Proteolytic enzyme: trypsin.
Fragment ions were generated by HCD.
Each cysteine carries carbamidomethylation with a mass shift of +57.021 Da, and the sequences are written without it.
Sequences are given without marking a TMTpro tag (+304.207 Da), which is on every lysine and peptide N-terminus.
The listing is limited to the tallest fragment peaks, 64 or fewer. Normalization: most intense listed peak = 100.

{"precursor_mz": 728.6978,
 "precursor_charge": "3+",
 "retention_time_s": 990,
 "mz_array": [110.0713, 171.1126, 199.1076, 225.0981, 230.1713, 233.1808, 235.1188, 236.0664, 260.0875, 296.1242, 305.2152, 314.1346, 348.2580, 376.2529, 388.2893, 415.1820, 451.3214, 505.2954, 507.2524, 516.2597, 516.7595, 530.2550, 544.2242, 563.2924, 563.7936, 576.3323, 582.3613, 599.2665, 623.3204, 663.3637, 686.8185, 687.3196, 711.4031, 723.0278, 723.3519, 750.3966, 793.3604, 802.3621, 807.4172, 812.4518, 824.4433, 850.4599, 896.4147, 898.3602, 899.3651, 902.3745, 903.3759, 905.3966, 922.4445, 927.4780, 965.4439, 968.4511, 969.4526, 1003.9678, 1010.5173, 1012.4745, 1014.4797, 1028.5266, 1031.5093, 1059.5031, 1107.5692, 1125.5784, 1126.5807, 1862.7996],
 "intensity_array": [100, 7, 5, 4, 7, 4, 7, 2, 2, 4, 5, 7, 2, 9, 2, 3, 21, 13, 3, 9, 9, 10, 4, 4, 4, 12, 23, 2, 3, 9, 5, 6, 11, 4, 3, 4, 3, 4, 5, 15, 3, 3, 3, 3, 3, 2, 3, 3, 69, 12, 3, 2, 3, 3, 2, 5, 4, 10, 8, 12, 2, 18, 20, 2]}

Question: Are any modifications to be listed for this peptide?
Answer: No, none.

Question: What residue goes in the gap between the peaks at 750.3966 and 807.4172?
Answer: The gap equals 57.0206 and corresponds to glycine (G), which has a residue mass of 57.0215.

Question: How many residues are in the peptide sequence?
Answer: Number of residues: 15.

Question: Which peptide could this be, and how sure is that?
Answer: {"AEASSGDHPTDTEMK": "99%"}

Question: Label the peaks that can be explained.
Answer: 110.0713 (H immonium), 171.1126 (internal-PT-CO), 199.1076 (internal-PT), 235.1188 (internal-HP), 260.0875 (internal-SGD), 296.1242 (internal-PTD-H2O), 305.2152 (cleaved tag), 314.1346 (internal-PTD), 348.2580 (a(1)), 376.2529 (b(1)), 415.1820 (internal-PTDT), 451.3214 (y(1)), 505.2954 (b(2)), 530.2550 (b(8)²⁺), 544.2242 (internal-PTDTE), 563.2924 (y(7)²⁺), 563.7936 (y(7)²⁺ isotope), 576.3323 (b(3)), 582.3613 (y(2)), 663.3637 (b(4)), 686.8185 (b(11)²⁺), 687.3196 (b(11)²⁺ isotope), 711.4031 (y(3)), 723.0278 (prec-NH3³⁺), 750.3966 (b(5)), 807.4172 (b(6)), 812.4518 (y(4)), 922.4445 (b(7)), 927.4780 (y(5)), 1010.5173 (y(6)-H2O), 1028.5266 (y(6)), 1031.5093 (a(8)), 1059.5031 (b(8)), 1107.5692 (y(7)-H2O), 1125.5784 (y(7)), 1126.5807 (y(7) isotope)

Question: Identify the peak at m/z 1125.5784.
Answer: mz=1125.5784; ion=y(7); description=the last 7 residues (PTDTEMK), charge 1+

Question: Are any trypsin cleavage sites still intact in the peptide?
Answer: It has none.